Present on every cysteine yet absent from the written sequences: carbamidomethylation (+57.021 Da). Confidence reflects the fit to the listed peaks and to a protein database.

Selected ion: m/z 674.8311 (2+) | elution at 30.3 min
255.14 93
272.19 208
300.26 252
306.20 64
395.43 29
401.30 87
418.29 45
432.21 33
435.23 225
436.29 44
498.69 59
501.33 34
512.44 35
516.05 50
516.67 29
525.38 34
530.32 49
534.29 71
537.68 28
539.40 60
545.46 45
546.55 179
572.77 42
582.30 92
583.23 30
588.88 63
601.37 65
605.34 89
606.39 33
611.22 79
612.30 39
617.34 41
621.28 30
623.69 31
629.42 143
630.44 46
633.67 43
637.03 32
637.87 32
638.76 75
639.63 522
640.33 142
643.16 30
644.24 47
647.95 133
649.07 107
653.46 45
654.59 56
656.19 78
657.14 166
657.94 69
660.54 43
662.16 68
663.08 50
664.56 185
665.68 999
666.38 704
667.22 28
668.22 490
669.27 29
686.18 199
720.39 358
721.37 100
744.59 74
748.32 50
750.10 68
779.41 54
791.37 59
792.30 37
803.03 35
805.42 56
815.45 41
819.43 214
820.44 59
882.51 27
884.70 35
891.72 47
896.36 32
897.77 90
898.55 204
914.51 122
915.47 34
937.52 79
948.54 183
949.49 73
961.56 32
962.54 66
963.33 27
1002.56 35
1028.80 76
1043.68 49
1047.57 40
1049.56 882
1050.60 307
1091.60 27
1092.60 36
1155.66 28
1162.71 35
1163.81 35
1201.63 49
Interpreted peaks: [(306.20, "y2"), (435.23, "y3"), (534.29, "y4"), (605.34, "y5"), (720.39, "y6"), (819.43, "y7"), (948.54, "y8"), (1049.56, "y9"), (1162.71, "y10"), (300.26, "b2"), (401.30, "b3"), (530.32, "b4"), (629.42, "b5"), (815.45, "b7"), (914.51, "b8"), (1043.68, "b9"), (272.19, "a2"), (665.68, "p-H2O++"), (436.29, "y3 isotope"), (606.39, "y5 isotope"), (630.44, "b5 isotope"), (721.37, "y6 isotope"), (820.44, "y7 isotope"), (915.47, "b8 isotope"), (949.49, "y8 isotope"), (1050.60, "y9 isotope")]
Top hit: WLTEVDAVEMR
Chance of being right: 99%
Other possibilities: -
PTMs: none
Formula: C59H93N15O19S
Calculated mass: 1347.6493 Da
Share of listed intensity explained: 44%
Bonds covered: 9 of 10
From protein: Dipeptidase (B2M23_18215, A0AAC9W4N5)
Residues: 421-431
Neutral mass: 1347.648 Da

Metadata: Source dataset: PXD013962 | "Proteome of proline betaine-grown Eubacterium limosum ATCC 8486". Organism: Eubacterium limosum. Conditions of this sample: strain: ATCC 8486; material: cells; medium: defined medium with 50 mM proline betaine; treatment: growth substrate proline betaine. Peptides were generated by digestion with trypsin. Measured on Orbitrap Fusion. Fragment masses are of low resolution, good to about 0.5 m/z.